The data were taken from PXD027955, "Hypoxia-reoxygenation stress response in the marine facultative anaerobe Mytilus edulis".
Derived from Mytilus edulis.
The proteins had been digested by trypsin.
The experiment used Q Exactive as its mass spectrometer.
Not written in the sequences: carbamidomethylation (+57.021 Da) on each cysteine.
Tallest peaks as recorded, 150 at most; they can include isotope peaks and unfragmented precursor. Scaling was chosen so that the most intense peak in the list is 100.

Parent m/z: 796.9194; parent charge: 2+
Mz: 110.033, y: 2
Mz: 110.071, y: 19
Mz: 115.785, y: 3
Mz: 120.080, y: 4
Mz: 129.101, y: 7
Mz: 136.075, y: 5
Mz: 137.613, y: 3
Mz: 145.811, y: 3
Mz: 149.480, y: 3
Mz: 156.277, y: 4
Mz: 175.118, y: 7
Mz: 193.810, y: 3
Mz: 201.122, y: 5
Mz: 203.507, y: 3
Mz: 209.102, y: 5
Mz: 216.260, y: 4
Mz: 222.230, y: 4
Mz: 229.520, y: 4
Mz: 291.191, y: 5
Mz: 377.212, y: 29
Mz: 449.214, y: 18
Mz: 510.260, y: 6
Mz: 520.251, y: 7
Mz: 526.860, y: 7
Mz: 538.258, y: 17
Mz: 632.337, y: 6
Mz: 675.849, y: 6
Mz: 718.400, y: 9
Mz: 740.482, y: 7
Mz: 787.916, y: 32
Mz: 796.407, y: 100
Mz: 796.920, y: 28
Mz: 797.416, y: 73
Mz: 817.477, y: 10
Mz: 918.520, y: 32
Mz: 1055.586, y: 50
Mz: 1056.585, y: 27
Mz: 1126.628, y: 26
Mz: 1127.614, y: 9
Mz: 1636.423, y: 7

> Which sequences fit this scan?
EISHAHTVLIDTTR 99%

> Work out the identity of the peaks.
* 110.071 = Imm-H
* 175.118 = y1
* 201.122 = internal IS
* 209.102 = internal HA
* 377.212 = y3
* 449.214 = b4-H2O
* 520.251 = b5-H2O
* 538.258 = b5
* 632.337 = y11^2
* 675.849 = y12^2
* 718.400 = y6
* 787.916 = precursor-H2O^2
* 796.920 = precursor^2
* 817.477 = y7
* 918.520 = y8
* 1055.586 = y9
* 1056.585 = y9 isotope
* 1126.628 = y10

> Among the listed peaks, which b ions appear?
b5.